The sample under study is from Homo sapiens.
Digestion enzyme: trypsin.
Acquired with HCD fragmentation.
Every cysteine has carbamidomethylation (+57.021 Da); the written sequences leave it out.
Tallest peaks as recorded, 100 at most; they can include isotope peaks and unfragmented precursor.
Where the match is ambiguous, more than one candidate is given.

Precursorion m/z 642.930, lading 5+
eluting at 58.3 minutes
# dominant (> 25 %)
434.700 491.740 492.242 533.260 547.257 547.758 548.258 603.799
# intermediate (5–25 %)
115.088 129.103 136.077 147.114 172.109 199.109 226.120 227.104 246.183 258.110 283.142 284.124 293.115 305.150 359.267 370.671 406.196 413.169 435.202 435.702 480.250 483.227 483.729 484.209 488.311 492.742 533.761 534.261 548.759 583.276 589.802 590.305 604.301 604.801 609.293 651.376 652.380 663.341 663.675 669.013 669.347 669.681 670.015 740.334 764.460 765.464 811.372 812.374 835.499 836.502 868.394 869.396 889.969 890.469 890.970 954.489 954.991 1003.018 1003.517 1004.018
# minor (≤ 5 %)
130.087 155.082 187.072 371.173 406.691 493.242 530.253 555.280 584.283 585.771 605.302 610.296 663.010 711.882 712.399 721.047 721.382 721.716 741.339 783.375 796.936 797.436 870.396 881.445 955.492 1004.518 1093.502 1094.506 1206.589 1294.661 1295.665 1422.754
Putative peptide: RWHEMAGPQLPEGEAVKDSEQALYELVK [99%]
Modified residues: none
Elemental formula: C142H220N38O45S
Theoretical neutral mass: 3209.5815 Da
Share of listed intensity explained: 78%
Cleavages seen: 20 of 27
Protein's organism: Homo sapiens
Precursor neutral mass: 3209.614 Da
Fragment ions: 547.257 b9^2, 547.758 b9^2 13C, 434.700 b7^2, 548.258 b9^2 13C2, 603.799 b10^2, 868.394 b7, 651.376 y5, 669.347 y18^3 13C, 604.301 b10^2 13C, 1003.517 y18^2 13C, 435.202 b7^2 13C, 227.104 internal PE, 669.013 y18^3, 811.372 b6, 1003.018 y18^2, 483.227 b8^2, 226.120 internal PQ, 199.109 internal PE-CO, 669.681 y18^3 13C2, 869.396 b7 13C, 764.460 y6, 890.469 y16^2 13C, 1004.018 y18^2 13C2, 583.276 internal PEGEAV, 835.499 y7, 889.969 y16^2, 129.103 y1-H2O, 609.293 b4, 604.801 b10^2 13C2, 488.311 y4, 483.729 b8^2 13C, 480.250 b3, 283.142 internal GPQ, 147.114 y1, 652.380 y5 13C, 740.334 b5, 136.077 imm(Y), 548.759 b9^2 13C3, 246.183 y2, 413.169 internal PEGE, 293.115 internal YE, 812.374 b6 13C, 484.209 internal PEGEA, 890.970 y16^2 13C2, 359.267 y3, 435.702 b7^2 13C2, 305.150 b4^2, 370.671 b5^2, 670.015 y18^3 13C3, 284.124 internal PEG, 954.991 y17^2 13C, 836.502 y7 13C, 765.464 y6 13C, 954.489 y17^2, 258.110 internal EQ, 1004.518 y18^2 13C3, 870.396 b7 13C2, 1093.502 b9, 1206.589 b10, 1294.661 y11, 130.087 y1-NH3, 711.882 y12^2, 741.339 b5 13C, 955.492 y17^2 13C2, 797.436 y14^2 13C, 155.082 internal GP, 796.936 y14^2, 783.375 a6, 187.072 internal EG, 1094.506 b9 13C, 1422.754 y12, 1295.665 y11 13C, 610.296 b4 13C, 584.283 internal PEGEAV 13C, 605.302 b10^2 13C3, 371.173 b5^2 13C